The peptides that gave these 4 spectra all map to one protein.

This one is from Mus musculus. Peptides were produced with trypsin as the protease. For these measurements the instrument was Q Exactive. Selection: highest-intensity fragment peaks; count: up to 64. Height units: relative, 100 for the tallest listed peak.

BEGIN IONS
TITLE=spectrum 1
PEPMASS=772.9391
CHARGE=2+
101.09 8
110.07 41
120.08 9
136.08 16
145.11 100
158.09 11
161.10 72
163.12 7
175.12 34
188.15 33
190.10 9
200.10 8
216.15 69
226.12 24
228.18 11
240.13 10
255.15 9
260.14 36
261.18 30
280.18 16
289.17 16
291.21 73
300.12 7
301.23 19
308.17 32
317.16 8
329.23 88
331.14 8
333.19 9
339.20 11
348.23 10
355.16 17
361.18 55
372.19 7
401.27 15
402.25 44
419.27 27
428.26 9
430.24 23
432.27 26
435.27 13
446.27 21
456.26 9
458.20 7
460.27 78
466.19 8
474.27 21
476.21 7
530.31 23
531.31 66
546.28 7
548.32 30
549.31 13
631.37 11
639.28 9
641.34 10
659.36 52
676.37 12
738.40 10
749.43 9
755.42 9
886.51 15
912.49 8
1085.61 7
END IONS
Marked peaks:
y1: 291.21
y2: 419.27
y3: 548.32
y4: 676.37
y6: 886.51
y8: 1085.61
b1: 216.15
b2: 329.23
b3: 460.27
b4: 531.31
b5: 659.36
y2-H2O: 401.27
y2-NH3: 402.25
y3-H2O: 530.31
b6-NH3: 755.42
a1: 188.15
a2: 301.23
a3: 432.27
a5: 631.37
internal AQ: 200.10
internal PQ: 226.12
internal MAQ: 331.14
internal QLP: 339.20
internal PQE: 355.16
cleaved tag: 145.11
Sequence: [+144.1021]-AIMAQLPQEQK[+144.1021], 0.99

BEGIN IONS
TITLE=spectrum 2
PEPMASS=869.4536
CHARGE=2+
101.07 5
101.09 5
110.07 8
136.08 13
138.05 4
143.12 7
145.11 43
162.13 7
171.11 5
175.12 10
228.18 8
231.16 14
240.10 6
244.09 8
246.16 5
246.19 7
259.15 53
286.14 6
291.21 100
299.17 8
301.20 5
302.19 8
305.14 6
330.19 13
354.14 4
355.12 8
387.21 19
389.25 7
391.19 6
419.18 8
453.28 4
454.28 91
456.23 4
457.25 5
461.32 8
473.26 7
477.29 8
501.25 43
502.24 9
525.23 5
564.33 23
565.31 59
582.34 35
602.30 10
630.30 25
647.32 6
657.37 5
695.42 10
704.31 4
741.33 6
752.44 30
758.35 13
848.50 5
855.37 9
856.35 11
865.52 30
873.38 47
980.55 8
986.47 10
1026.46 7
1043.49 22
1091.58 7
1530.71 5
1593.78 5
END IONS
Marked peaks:
y1: 291.21
y2: 454.28
y3: 582.34
y4: 695.42
y5: 752.44
y6: 865.52
y7: 980.55
b1: 259.15
b2: 330.19
b3: 387.21
b4: 501.25
b5: 630.30
b6: 758.35
b7: 873.38
b8: 986.47
b9: 1043.49
y3-H2O: 564.33
y3-NH3: 565.31
y6-NH3: 848.50
y8-NH3: 1091.58
b6-NH3: 741.33
b7-H2O: 855.37
b7-NH3: 856.35
b9-NH3: 1026.46
a1: 231.16
a2: 302.19
a4: 473.26
a5: 602.30
internal LG-CO: 143.12
internal LG: 171.11
internal NE: 244.09
internal DLG: 286.14
internal GIQ: 299.17
imm. Q: 101.07
imm. Y: 136.08
cleaved tag: 145.11
Sequence: [+144.1021]-NAGNEQDLGIQYK[+144.1021], 0.99

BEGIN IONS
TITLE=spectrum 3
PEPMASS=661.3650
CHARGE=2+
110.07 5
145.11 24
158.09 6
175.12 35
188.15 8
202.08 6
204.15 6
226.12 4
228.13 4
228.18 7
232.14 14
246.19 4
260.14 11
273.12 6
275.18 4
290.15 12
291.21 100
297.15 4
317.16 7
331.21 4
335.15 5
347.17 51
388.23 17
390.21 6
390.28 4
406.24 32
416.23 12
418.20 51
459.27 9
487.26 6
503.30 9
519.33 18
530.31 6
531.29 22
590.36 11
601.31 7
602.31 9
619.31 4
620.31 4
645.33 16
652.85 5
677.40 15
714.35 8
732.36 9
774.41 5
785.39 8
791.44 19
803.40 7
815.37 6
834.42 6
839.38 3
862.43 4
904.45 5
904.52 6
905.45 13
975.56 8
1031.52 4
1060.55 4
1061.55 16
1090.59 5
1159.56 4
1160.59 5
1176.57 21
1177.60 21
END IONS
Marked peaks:
y1: 291.21
y2: 406.24
y3: 519.33
y4: 590.36
y5: 677.40
y6: 791.44
y7: 904.52
y8: 975.56
y9: 1090.59
b1: 232.14
b2: 347.17
b3: 418.20
b4: 531.29
b5: 645.33
b6: 732.36
b7: 803.40
b9: 1031.52
y2-H2O: 388.23
y6-NH3: 774.41
b6-H2O: 714.35
b7-H2O: 785.39
a1: 204.15
a3: 390.21
a4: 503.30
p-NH3++: 652.85
internal NS: 202.08
internal LN: 228.13
internal NSA: 273.12
cleaved tag: 145.11
Sequence: [+144.1021]-SDALNSAIDK[+144.1021], 0.99

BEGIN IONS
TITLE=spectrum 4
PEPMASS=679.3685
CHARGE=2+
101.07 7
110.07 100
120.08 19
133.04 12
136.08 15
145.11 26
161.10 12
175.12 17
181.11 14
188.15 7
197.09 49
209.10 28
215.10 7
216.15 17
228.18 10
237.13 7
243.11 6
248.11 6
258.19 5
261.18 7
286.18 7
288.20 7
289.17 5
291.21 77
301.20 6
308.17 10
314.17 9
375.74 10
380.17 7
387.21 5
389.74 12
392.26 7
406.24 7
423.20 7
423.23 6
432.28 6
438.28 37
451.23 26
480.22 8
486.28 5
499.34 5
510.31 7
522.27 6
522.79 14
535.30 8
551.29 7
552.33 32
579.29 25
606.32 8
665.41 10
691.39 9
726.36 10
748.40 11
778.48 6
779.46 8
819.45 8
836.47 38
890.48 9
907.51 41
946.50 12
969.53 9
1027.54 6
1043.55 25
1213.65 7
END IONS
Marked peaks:
y1: 291.21
y2: 438.28
y3: 552.33
y4: 665.41
y5: 779.46
y6: 836.47
y7: 907.51
y8++: 522.79
b2: 215.10
b3: 314.17
b4: 451.23
b5: 522.27
b6: 579.29
y3-NH3: 535.30
y6-NH3: 819.45
y7-NH3: 890.48
y8-NH3: 1027.54
b2-H2O: 197.09
a3: 286.18
a4: 423.23
a6: 551.29
internal HA-CO: 181.11
internal HA: 209.10
internal VH: 237.13
internal AGN: 243.11
internal AVH: 308.17
internal HAGN: 380.17
imm. H: 110.07
imm. F: 120.08
cleaved tag: 145.11
Sequence: [+42.0106]-TAVHAGNINFK[+144.1021], 0.99

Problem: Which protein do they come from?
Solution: Catenin alpha-1 (Ctnna1, P26231).

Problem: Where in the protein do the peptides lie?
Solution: TAVHAGNINFK (2-12), NAGNEQDLGIQYK (166-178), SDALNSAIDK (361-370), AIMAQLPQEQK (671-681).

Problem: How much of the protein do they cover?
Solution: They cover 45 of 906 residues (5%).